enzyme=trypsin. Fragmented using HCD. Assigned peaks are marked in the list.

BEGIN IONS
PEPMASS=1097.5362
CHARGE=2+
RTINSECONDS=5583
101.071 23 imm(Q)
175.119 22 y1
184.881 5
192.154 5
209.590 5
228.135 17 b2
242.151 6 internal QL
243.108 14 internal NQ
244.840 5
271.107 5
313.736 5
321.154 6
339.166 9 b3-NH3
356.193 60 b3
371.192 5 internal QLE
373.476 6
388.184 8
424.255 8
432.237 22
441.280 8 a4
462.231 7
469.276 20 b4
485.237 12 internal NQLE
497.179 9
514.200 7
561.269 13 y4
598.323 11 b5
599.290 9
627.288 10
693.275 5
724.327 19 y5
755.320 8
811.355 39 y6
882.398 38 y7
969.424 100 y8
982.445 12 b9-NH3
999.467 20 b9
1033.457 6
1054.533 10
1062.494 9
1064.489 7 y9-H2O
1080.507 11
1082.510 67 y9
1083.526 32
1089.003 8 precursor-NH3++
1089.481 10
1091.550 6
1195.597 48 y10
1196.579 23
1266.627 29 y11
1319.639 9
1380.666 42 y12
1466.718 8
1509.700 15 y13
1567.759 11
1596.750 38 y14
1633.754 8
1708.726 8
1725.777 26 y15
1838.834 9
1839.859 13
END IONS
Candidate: LNQLESENALLSASYEQER
P(correct): 0.99
Modifications: none | Elemental formula: C92H148N26O36 | Calculated monoisotopic mass: 2193.0550 Da | Error: +1.3 ppm | Bond coverage: 15 of 18